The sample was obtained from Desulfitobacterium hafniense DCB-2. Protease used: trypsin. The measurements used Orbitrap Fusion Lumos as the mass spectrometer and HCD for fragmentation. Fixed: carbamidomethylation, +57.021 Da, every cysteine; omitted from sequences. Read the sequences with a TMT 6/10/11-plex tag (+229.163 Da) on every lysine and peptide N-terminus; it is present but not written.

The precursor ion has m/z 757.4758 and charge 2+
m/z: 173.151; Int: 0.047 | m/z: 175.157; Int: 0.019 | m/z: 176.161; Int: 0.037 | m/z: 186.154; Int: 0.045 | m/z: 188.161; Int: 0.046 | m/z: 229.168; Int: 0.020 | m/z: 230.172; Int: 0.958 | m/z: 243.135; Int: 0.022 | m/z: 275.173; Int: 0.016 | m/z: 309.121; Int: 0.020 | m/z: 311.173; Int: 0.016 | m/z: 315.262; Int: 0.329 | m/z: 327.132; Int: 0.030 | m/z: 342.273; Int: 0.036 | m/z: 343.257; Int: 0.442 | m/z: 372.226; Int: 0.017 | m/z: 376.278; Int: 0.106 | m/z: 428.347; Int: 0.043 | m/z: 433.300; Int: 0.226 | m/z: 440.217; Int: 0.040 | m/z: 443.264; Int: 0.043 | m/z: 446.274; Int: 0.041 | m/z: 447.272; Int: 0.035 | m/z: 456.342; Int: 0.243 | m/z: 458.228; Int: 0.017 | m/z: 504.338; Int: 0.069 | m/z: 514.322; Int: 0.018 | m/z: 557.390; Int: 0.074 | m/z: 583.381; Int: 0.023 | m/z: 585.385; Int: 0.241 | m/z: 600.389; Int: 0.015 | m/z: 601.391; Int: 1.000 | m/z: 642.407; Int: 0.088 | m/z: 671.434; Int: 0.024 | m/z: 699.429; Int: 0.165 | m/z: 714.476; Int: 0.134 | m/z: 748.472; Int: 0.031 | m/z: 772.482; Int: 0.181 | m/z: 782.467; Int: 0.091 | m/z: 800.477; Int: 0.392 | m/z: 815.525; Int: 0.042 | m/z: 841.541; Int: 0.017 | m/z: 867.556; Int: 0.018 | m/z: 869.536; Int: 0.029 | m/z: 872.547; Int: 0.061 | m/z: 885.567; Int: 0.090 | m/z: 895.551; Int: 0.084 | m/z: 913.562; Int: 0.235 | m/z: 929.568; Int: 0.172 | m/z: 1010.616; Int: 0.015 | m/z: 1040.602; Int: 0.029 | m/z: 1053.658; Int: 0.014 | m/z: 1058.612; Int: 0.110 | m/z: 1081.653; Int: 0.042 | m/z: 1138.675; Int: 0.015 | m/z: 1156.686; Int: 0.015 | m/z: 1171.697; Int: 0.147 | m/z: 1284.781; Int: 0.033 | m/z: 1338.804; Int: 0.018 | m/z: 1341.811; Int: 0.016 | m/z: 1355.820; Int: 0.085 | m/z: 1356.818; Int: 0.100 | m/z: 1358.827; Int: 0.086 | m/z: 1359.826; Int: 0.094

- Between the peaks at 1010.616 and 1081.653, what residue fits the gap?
  The spacing comes out at 71.037. That corresponds to alanine (A), residue mass 71.037.

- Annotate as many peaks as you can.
  376.278  y1 +K
433.300  y2 +G
504.338  y3 +A
601.391  y4 +P
714.476  y5 +L
815.525  y6 +T
872.547  y7 +G
929.568  y8 +G
1058.612  y9 +E
1171.697  y10 +L
343.257  b1 +I
456.342  b2 +L
585.385  b3 +E
642.407  b4 +G
699.429  b5 +G
800.477  b6 +T
913.562  b7 +L
1010.616  b8 +P
1081.653  b9 +A
1138.675  b10 +G
583.381  y4-H2O
1040.602  y9-H2O
782.467  b6-H2O
895.551  b7-H2O
315.262  a1
428.347  a2
557.390  a3
671.434  a5
772.482  a6
885.567  a7
1053.658  a9
748.472  precursor-H2O++
243.135  internal LE
230.172  cleaved tag

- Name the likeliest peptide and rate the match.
  ILEGGTLPAGK - 0.99

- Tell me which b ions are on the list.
  b1, b2, b3, b4, b5, b6, b7, b8, b9 and b10.

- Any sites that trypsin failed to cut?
  None were missed.

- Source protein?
  CheC domain protein (Dhaf_2263, B8FST3), residues 119 to 129.

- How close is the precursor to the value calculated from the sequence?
  The error is +5.9 ppm, given a calculated m/z of 757.4713.